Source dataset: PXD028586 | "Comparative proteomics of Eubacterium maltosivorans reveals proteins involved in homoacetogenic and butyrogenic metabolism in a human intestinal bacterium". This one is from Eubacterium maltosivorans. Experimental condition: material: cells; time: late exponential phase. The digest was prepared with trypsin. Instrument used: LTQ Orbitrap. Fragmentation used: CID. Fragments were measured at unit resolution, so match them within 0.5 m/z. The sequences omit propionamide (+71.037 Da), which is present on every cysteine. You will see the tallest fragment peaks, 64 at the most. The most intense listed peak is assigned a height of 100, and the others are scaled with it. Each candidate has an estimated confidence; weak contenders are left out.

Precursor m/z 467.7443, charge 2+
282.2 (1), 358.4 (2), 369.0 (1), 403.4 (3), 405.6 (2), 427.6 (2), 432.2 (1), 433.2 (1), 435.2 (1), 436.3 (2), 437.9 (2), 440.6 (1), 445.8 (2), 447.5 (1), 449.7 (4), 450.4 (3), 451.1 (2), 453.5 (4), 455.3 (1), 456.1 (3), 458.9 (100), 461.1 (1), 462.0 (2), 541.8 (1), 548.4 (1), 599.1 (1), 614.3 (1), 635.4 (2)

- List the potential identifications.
  EGLSDSAKK - 98%

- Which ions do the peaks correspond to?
  y8^2 403.4
p-H2O^2 458.9
y6 635.4